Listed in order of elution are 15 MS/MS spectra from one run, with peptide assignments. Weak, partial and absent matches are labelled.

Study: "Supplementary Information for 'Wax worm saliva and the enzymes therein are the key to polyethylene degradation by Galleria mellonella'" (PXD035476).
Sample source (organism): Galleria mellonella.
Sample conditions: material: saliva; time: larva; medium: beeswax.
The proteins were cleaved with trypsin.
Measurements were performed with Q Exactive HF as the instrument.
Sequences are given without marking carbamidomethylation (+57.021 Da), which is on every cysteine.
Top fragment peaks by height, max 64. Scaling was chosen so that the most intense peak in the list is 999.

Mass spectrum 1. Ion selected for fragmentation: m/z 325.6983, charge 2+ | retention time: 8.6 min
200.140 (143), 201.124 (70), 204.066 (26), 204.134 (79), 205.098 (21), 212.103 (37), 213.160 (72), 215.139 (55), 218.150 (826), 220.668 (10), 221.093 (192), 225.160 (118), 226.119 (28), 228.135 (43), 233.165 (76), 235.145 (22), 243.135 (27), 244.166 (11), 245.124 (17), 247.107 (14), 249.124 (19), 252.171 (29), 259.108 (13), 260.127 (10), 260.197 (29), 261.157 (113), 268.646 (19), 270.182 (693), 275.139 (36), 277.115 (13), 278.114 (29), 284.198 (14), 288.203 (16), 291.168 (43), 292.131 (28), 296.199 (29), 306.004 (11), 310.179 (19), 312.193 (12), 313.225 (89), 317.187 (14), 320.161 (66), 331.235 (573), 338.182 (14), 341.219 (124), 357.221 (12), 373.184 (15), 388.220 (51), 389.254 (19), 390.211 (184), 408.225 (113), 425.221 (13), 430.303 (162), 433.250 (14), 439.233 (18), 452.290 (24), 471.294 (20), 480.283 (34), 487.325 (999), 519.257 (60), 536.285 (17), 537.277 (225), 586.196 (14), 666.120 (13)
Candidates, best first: unidentified

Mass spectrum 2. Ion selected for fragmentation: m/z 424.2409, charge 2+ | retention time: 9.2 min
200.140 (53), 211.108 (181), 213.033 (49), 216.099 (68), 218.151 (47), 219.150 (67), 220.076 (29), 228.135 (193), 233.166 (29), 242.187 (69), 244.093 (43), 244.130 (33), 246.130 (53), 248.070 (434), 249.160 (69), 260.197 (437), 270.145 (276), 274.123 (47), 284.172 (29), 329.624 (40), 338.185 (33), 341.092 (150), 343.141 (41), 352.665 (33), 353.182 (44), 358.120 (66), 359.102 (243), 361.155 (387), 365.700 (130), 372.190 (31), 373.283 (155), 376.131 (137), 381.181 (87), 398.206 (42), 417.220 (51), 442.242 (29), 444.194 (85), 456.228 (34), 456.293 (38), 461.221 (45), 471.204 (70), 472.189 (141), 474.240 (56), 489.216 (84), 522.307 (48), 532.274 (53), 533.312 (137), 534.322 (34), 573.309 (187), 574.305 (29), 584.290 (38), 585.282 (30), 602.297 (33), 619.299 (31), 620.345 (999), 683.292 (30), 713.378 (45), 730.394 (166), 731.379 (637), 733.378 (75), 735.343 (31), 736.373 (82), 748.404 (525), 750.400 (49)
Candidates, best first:
1. VQSCILK | good, 95%
Modifications: only the fixed ones | Molecular formula: C36H66N10O11S | Error: +4.6 ppm | Share of listed intensity explained: 65% | Backbone bonds with an ion: 5 of 6
Fragment ions: 260.20 y2 | 373.28 y3 | 533.31 y4 | 620.35 y5 | 748.40 y6 | 228.14 b2 | 242.19 y2-H2O | 730.39 y6-H2O | 731.38 y6-NH3 | 365.70 y6-H2O²⁺ | 211.11 b2-NH3 | 200.14 a2 | 216.10 int(QS) | 220.08 int(SC-CO) | 246.13 int(CI-CO) | 248.07 int(SC) | 274.12 int(CI) | 358.12 int(QSC-H2O) | 361.16 int(SCI) | 376.13 int(QSC) | 474.24 int(SCIL) | 489.22 int(QSCI)

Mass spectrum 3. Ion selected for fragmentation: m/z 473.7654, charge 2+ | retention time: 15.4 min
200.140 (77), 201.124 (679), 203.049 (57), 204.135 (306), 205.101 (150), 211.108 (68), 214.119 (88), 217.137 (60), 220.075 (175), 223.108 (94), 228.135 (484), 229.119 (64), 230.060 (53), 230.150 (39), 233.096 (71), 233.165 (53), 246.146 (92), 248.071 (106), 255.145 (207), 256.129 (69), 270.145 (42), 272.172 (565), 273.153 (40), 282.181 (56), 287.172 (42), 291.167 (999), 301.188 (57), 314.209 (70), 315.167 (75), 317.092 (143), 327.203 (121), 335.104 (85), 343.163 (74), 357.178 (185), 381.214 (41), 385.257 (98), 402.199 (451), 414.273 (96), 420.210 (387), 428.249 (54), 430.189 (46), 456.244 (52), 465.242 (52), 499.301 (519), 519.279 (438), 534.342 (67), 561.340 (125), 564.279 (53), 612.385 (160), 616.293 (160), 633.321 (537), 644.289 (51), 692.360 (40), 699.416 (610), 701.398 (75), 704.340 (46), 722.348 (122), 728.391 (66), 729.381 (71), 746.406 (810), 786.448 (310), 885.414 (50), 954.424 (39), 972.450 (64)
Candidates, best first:
1. VTINDGTVK | tentative, 40%
Fragment ions: 519.28 y5 | 633.32 y6 | 746.41 y7 | 201.12 b2 | 314.21 b3 | 428.25 b4 | 616.29 y6-NH3 | 728.39 y7-H2O | 729.38 y7-NH3 | 343.16 int(IND)

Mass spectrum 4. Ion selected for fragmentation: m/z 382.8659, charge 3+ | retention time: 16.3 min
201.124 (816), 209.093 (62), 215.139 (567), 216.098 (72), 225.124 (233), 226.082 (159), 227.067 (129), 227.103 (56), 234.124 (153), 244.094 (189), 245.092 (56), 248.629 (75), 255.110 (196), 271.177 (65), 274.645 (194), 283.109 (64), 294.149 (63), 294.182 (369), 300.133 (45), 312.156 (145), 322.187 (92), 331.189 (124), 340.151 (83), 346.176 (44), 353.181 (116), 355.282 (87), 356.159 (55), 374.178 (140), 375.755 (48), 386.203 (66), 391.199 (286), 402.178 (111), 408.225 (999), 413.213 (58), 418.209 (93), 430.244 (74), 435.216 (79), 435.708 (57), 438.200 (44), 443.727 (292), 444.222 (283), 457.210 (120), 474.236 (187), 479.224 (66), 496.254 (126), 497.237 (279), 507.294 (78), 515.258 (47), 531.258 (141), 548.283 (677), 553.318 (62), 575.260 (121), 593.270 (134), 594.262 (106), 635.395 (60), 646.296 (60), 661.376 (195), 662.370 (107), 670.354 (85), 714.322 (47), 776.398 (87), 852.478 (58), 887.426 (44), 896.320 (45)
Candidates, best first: unknown

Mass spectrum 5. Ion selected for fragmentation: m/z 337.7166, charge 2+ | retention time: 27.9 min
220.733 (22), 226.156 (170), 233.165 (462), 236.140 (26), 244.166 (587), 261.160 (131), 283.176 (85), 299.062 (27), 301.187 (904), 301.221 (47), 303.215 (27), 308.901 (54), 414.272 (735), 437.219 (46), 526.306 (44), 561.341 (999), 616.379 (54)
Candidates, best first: unknown

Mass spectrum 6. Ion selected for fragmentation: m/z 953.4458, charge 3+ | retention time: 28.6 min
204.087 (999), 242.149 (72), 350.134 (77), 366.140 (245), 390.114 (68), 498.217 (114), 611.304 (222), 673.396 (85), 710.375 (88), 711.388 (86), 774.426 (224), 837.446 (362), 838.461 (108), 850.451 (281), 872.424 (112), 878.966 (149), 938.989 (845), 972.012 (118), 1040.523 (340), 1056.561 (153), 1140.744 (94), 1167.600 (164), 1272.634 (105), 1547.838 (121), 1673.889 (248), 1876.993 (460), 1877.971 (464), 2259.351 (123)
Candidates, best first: unidentified

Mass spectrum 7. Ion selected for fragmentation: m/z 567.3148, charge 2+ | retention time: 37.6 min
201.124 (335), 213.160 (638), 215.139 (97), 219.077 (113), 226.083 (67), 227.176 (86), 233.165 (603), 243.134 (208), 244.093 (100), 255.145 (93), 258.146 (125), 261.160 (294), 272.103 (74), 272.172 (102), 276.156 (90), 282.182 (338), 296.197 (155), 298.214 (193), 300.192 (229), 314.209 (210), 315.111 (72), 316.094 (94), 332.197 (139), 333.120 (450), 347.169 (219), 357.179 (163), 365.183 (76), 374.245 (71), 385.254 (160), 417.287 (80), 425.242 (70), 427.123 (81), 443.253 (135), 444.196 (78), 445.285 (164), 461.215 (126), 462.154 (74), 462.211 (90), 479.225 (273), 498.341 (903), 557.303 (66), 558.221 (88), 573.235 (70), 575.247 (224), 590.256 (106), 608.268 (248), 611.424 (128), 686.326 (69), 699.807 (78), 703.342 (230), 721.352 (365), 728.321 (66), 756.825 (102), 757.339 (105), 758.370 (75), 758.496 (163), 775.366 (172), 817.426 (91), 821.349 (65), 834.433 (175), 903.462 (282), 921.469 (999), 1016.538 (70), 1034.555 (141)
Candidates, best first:
1. VLTEKWTEK | fair, 75%
Fragment ions: 276.16 y2 | 921.47 y7 | 1034.56 y8 | 213.16 b2 | 314.21 b3 | 443.25 b4 | 258.15 y2-H2O | 903.46 y7-H2O | 1016.54 y8-H2O | 296.20 b3-H2O | 425.24 b4-H2O

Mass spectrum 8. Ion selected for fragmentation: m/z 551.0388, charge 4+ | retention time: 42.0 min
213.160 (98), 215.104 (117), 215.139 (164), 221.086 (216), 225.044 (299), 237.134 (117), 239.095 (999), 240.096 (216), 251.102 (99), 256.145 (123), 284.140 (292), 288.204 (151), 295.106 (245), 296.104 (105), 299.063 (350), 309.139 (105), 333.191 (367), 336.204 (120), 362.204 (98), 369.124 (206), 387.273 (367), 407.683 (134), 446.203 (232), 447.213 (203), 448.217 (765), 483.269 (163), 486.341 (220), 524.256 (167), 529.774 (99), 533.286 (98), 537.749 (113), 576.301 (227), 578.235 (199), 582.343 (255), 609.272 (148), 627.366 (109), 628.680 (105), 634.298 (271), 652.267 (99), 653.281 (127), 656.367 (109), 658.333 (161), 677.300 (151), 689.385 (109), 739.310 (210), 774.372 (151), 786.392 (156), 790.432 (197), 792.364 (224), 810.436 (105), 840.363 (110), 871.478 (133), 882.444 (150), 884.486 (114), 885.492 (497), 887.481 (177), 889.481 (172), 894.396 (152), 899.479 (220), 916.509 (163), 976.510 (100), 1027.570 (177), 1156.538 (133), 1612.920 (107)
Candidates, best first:
1. FREPQQLKPWVGTWDASR | good, 90%
Modifications: none | Molecular formula: C101H149N29O27 | Error: +3.8 ppm | Share of listed intensity explained: 22% | Backbone bonds with an ion: 8 of 17
Fragment ions: 333.19 y3 | 448.22 y4 | 634.30 y5 | 792.36 y7 | 658.33 b5 | 786.39 b6 | 899.48 b7 | 1027.57 b8 | 309.14 y5-NH3²⁺ | 882.44 b7-NH3 | 871.48 a7

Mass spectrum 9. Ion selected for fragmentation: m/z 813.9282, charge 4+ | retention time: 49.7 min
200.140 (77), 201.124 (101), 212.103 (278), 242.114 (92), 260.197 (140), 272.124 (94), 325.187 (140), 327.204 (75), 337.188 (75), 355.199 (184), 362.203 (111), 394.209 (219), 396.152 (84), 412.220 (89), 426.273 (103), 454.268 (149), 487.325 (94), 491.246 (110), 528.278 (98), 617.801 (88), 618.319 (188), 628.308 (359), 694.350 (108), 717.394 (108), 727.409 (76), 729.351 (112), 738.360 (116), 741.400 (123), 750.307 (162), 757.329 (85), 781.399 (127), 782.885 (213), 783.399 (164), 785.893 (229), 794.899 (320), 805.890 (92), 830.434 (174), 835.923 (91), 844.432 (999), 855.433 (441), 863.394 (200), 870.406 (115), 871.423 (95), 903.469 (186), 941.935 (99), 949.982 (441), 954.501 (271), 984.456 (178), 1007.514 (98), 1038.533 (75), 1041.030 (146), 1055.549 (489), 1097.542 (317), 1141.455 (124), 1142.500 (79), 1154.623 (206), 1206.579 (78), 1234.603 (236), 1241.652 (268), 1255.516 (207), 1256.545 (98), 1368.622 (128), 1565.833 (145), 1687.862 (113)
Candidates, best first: unknown

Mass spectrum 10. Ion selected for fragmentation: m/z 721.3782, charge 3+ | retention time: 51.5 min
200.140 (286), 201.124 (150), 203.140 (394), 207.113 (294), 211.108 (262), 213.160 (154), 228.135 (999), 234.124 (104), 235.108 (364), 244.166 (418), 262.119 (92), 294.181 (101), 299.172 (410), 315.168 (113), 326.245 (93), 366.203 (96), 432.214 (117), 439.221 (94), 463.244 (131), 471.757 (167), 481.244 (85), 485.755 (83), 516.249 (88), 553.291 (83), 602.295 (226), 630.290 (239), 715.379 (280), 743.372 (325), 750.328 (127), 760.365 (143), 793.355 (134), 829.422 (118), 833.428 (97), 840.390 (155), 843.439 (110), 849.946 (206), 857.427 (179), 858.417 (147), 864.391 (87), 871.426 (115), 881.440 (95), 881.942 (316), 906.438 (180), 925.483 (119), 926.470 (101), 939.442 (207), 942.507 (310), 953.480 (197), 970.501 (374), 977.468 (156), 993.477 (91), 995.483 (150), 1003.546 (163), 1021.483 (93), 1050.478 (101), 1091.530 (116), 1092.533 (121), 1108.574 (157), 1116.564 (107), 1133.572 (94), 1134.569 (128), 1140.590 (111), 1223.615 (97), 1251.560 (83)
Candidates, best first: unknown

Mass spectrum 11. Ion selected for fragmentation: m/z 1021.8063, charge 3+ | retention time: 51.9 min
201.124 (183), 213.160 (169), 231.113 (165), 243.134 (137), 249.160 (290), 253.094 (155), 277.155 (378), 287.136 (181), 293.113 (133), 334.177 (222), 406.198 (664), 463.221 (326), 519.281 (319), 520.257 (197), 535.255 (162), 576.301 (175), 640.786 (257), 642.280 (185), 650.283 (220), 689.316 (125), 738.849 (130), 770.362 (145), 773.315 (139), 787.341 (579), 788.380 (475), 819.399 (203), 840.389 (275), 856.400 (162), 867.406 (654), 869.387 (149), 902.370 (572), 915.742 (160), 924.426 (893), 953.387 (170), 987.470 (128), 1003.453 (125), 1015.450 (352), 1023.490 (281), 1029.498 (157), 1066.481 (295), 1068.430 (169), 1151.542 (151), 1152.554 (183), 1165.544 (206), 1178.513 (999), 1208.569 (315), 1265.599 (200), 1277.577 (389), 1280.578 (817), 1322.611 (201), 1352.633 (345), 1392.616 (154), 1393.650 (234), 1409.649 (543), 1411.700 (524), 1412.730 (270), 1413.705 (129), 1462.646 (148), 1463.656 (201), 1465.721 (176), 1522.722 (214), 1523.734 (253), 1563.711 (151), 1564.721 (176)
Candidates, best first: no reliable match

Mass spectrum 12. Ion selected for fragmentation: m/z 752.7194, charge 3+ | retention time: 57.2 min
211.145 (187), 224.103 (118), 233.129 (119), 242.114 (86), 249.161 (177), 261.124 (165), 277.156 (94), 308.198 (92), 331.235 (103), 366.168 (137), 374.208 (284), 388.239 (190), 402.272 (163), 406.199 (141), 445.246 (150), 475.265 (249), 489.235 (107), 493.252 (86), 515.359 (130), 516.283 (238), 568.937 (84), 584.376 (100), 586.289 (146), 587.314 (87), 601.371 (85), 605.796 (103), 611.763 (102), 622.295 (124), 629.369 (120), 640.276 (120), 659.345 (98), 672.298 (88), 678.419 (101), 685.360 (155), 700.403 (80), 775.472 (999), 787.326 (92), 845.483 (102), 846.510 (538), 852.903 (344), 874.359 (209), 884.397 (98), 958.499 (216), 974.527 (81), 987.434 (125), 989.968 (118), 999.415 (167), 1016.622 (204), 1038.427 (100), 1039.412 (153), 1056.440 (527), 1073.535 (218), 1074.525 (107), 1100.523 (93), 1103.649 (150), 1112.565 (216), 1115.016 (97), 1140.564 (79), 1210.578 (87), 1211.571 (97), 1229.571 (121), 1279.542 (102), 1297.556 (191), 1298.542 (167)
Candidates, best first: none found

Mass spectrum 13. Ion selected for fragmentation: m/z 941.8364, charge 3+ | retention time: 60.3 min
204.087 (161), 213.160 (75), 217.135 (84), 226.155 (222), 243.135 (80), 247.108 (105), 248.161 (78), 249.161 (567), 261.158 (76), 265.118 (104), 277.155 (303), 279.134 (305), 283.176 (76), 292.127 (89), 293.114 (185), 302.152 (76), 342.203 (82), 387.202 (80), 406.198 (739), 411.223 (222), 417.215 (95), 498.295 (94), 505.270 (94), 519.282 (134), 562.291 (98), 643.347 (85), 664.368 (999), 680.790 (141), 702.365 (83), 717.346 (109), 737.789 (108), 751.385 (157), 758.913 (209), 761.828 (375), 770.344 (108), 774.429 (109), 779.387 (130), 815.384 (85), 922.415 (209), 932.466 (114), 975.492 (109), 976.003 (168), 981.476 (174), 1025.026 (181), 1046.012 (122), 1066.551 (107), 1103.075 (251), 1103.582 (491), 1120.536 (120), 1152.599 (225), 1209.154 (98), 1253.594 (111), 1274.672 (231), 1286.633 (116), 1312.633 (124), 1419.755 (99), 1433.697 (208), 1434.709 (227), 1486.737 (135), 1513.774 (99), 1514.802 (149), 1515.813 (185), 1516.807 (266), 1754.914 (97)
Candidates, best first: no reliable match

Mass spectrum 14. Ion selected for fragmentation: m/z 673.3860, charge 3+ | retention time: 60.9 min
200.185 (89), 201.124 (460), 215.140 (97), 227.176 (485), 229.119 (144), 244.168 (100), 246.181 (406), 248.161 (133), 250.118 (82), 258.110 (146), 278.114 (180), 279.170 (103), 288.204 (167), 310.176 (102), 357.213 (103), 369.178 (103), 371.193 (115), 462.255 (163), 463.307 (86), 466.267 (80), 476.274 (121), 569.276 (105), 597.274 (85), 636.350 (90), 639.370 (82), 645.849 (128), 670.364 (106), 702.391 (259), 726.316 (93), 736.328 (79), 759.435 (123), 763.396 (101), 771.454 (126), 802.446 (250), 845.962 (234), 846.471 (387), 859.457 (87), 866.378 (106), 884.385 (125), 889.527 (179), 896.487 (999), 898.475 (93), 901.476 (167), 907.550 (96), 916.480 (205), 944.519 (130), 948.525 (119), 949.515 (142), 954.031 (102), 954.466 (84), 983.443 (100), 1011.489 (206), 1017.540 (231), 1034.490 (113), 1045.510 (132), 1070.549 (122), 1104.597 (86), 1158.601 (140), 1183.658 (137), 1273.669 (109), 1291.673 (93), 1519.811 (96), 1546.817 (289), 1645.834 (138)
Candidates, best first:
1. LLTSSILWRPEIFSEVK | firm, 98%
Modifications: none | Molecular formula: C95H152N22O26 | Error: +5.6 ppm | Share of listed intensity explained: 36% | Backbone bonds with an ion: 8 of 16
Fragment ions: 246.18 y2 | 462.26 y4 | 1104.60 y9 | 645.85 y10²⁺ | 702.39 y11²⁺ | 802.45 y13²⁺ | 845.96 y14²⁺ | 896.49 y15²⁺ | 227.18 b2 | 357.21 y3-H2O | 1273.67 y10-NH3 | 944.52 y16-NH3²⁺ | 846.47 y14²⁺ M+1

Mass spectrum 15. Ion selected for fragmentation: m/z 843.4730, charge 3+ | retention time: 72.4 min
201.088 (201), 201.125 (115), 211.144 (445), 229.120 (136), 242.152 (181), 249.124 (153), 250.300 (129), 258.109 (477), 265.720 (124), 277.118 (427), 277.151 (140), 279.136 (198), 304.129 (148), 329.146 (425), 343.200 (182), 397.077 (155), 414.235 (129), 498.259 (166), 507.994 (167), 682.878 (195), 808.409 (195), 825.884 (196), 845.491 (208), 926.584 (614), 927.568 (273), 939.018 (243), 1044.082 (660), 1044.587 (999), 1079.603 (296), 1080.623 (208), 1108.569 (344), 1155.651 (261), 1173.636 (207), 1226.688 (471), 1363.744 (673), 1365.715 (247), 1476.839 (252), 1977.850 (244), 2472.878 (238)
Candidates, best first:
1. LAGEAPLTADLLHANDALNNLLLR | good, 90%
Modifications: none | Molecular formula: C111H186N32O35 | Error: +8.4 ppm | Share of listed intensity explained: 51% | Backbone bonds with an ion: 9 of 23
Fragment ions: 926.58 y8 | 1155.65 y10 | 1226.69 y11 | 1363.74 y12 | 1476.84 y13 | 939.02 y17²⁺ | 1044.08 y19²⁺ | 1079.60 y20²⁺ | 242.15 b3 | 258.11 int(AGE) | 329.15 int(AGEA) | 498.26 int(PLTAD) | 1044.59 y19²⁺ M+1